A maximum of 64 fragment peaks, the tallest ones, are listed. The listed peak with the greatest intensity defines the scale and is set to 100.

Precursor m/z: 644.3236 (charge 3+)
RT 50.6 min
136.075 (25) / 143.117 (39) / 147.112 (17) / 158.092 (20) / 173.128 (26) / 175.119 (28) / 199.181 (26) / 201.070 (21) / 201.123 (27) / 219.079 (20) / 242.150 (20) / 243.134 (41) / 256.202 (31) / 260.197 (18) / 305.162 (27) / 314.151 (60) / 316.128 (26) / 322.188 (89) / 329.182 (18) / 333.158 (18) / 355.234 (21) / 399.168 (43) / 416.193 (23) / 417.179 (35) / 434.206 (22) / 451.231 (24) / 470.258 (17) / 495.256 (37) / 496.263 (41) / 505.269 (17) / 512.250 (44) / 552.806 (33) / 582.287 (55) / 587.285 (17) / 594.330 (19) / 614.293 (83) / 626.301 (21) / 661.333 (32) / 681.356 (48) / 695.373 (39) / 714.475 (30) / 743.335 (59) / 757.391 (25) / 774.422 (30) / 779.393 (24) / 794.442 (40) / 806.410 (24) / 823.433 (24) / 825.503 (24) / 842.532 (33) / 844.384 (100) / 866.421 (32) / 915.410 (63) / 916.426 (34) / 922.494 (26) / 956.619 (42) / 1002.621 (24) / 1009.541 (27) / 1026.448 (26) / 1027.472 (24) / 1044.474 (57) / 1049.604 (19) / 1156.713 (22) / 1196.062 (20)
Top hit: [Carbamidomethyl]-QFTIGGLLEATEYEFR 70%
Observed mass: 1929.949 Da
Interpreted peaks: 844.384 y6, 322.188 y2, 614.293 y4, 915.410 y7, 743.335 y5, 1044.474 y8, 417.179 b3-NH3, 661.333 b6, 774.422 b7, 175.119 y1, 305.162 a2, 1026.448 y8-H2O, 316.128 b2-NH3, 136.075 imm. Y, 757.391 b7-NH3, 451.231 y3, 416.193 b3-H2O, 434.206 b3, 158.092 a1, 329.182 TIGG internal, 333.158 b2, 587.285 b5-NH3

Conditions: The sample is from Sus scrofa domesticus. The sample: material: decellularized heart extracellular matrix hydrogel. The digesting enzyme was trypsin. How were the spectra acquired? On Q Exactive HF, using HCD.